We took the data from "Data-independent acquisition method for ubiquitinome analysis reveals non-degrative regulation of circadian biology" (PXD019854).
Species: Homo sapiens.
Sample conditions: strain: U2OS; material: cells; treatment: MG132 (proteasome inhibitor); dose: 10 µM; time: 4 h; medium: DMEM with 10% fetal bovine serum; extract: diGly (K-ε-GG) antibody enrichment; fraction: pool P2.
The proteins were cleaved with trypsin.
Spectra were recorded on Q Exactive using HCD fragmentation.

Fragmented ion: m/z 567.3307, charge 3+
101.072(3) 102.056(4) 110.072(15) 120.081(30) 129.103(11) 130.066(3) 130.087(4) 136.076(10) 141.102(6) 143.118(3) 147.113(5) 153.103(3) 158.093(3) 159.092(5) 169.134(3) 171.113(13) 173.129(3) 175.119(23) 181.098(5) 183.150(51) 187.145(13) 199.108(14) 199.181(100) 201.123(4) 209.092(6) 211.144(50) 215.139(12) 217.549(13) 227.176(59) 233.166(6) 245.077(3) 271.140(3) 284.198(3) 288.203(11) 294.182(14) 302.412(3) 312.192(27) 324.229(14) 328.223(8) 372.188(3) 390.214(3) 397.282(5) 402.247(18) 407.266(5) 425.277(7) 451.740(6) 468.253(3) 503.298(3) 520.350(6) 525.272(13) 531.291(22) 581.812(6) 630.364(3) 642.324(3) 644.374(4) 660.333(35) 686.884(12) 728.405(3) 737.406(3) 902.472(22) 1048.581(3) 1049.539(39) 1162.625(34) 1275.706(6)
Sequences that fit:
  ILTPIIFK[+114.0429]EENLR (firm, 99%)
Modifications: a diglycine remnant of ubiquitin on K8; Mass error: +2.0 ppm; Bond coverage: 11 of 12; Protein: Small ribosomal subunit protein mS22 (MRPS22, P82650); Neutral mass: 1698.970 Da; Stretches of unproven order: none
Peak annotations:
ion	m/z
y1 +R	175.12
y2 +L	288.20
y3 +N	402.25
y4 +E	531.29
y5 +E	660.33
y6 +K[+114.0429]	902.47
y6^2+	451.74
y7 +F	1049.54
y7^2+	525.27
y8 +I	1162.63
y8^2+	581.81
y9 +I	1275.71
y10^2+ +P	686.88
y11^2+ +T	737.41
b2 +IL	227.18
b3 +T	328.22
b4 +P	425.28
y1-NH3	158.09
y5-H2O	642.32
y11-H2O^2+	728.41
b4-H2O	407.27
b5-H2O	520.35
a2	199.18
a4	397.28
int(TP-CO)	171.11
int(TP-H2O)	181.10
int(PI-CO)	183.15
int(LT-CO)	187.15
int(TP)	199.11
int(PI)	211.14
int(LT)	215.14
int(LTP-H2O)	294.18
int(LTP)	312.19
int(PII)	324.23
int(K[+114.0429]E)	372.19
int(FK[+114.0429])	390.21
int(IFK[+114.0429])	503.30
E immonium	102.06
F immonium	120.08